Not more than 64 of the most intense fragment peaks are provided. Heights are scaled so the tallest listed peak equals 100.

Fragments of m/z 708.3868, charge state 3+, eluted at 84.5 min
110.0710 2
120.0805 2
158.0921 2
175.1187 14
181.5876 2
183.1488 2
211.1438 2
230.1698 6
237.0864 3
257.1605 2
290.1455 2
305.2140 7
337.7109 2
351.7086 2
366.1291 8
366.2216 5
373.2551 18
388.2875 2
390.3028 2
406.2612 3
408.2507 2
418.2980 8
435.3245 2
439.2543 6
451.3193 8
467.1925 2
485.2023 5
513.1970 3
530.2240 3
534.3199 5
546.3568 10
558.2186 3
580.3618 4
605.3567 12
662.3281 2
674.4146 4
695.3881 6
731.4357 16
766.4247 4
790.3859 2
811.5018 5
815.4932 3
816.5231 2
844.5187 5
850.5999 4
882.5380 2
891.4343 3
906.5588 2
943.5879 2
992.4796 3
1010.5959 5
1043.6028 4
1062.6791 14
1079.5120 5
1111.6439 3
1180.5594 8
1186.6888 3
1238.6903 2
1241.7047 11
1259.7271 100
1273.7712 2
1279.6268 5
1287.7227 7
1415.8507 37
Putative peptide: [TMTpro]-LQQGIVTSTTQQMIDR
Confidence in the match: secure, 99%
Mods: a TMTpro tag on the N-terminus
Calculated mass: 2122.1377 Da
Backbone bonds with an ion: 13 of 15
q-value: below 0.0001
Precursor neutral mass: 2122.139 Da
Order not fixed by the main ion series: Q12-I14
Assigned peaks:
175.1187 → y1
290.1455 → y2
662.3281 → y5
790.3859 → y6
891.4343 → y7
992.4796 → y8
1079.5120 → y9
1180.5594 → y10
1279.6268 → y11
418.2980 → b1
546.3568 → b2
674.4146 → b3
731.4357 → b4
844.5187 → b5
943.5879 → b6
158.0921 → y1-NH3
390.3028 → a1
816.5231 → a5
305.2140 → whole tag

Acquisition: Taxonomy: Mus musculus. Sample details: material: chondrocytes; extract: total protein (unenriched); fraction: 05. Digestion of the proteins employed trypsin. These spectra were measured on Orbitrap Fusion Lumos.